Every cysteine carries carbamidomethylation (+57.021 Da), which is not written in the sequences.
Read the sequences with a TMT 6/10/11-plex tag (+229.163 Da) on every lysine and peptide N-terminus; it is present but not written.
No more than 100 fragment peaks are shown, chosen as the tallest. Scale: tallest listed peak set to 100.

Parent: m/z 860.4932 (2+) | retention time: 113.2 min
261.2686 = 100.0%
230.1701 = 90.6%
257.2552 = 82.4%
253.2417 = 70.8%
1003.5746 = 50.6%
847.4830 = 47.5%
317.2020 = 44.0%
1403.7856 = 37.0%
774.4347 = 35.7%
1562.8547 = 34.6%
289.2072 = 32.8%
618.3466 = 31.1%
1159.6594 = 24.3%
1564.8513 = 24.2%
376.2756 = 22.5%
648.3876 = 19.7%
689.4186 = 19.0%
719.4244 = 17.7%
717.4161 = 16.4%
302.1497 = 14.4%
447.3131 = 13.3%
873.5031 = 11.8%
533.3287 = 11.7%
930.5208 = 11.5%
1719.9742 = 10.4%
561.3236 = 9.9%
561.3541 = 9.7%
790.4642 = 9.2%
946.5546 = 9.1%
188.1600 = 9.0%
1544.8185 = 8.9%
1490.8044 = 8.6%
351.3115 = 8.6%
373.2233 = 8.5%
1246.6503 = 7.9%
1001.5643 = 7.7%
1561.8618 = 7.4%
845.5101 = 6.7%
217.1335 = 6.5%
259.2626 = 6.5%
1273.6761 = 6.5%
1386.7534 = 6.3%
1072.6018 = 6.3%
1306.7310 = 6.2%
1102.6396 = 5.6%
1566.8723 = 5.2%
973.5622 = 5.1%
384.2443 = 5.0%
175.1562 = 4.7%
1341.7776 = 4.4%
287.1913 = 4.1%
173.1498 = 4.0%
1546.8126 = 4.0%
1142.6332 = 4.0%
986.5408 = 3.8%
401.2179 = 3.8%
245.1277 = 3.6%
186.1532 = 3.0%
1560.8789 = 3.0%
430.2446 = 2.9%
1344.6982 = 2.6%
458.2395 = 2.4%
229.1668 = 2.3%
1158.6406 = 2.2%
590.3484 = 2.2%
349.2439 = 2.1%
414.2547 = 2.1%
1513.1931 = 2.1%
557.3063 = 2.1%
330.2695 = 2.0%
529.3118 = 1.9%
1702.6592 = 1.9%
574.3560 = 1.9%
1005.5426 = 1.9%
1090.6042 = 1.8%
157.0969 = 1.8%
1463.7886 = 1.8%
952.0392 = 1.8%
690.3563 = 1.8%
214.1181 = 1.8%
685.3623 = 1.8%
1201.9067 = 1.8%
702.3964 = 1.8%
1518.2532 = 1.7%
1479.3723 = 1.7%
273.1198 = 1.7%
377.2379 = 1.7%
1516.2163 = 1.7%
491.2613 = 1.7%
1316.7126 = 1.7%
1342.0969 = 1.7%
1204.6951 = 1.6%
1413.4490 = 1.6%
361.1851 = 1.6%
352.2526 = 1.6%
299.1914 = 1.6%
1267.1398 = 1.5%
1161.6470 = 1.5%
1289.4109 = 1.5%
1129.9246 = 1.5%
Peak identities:
376.28,y1 +K
447.31,y2 +A
561.35,y3 +N
648.39,y4 +S
719.42,y5 +A
790.46,y6 +A
847.48,y7 +G
946.55,y8 +V
1003.57,y9 +G
1102.64,y10 +V
1159.66,y11 +G
1306.73,y12 +F
1403.79,y13 +P
702.40,y13++
317.20,b1 +S
414.25,b2 +P
561.32,b3 +F
618.35,b4 +G
717.42,b5 +V
774.43,b6 +G
873.50,b7 +V
930.52,b8 +G
1001.56,b9 +A
1072.60,b10 +A
1273.68,b12 +SN
986.54,y9-NH3
1142.63,y11-NH3
1386.75,y13-NH3
289.21,a1
533.33,a3
590.35,a4
689.42,a5
845.51,a7
973.56,a9
1719.97,precursor
157.10,int GV
214.12,int GVG
217.13,int PF-CO
245.13,int PF
273.12,int ASN
302.15,int PFG
361.19,int FGVG
401.22,int PFGV
458.24,int PFGVG
557.31,int PFGVGV
230.17,cleaved tag
Best candidate: SPFGVGVGAASNAK (firm, 99%)
Precursor error: -0.2 ppm; Matched intensity: 59%; Bond coverage: 13 of 13; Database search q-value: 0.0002; Observed mass: 1718.972 Da; Residues the ladder does not order: none

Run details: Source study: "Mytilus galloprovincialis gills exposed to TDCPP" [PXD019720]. Material from Mytilus galloprovincialis was analysed. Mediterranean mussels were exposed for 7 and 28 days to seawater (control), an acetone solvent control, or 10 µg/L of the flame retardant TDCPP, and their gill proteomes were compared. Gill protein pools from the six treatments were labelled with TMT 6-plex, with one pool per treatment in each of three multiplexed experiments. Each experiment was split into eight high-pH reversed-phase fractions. Sample conditions: run type: fraction series; material: gills; mixed conditions: control, solvent control (acetone) and TDCPP 10 µg/L at 7 and 28 days; extract: high pH reversed-phase peptide fraction; fraction: fraction 7. The digest was prepared with trypsin. The peptides were measured on LTQ Orbitrap Elite.